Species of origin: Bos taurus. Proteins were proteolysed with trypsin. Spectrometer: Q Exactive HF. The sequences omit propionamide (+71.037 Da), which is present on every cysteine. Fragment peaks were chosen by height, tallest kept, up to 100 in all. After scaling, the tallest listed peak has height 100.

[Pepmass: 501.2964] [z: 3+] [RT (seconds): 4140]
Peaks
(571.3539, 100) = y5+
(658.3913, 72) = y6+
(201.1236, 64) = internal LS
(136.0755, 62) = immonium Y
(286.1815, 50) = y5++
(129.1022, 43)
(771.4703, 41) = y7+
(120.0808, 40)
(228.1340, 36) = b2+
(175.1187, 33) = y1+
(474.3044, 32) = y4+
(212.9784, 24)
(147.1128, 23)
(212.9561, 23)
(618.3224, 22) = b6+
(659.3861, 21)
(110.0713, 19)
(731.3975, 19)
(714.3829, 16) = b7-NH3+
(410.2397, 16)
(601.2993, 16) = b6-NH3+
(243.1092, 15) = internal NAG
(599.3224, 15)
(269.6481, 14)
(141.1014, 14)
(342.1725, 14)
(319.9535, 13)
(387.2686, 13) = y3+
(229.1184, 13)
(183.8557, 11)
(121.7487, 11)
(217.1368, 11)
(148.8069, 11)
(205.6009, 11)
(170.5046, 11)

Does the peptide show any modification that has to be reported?
No, nothing to report.

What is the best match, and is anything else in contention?
INAGVYILSPSVLR, 99%

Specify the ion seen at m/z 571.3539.
Identity of m/z 571.3539: y5+ - the last 5 residues (PSVLR), charge 1+.

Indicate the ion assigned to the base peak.
The annotation at m/z 571.3539 is y5+, which stands for the last 5 residues (PSVLR), charge 1+.

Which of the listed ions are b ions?
b2 and b6.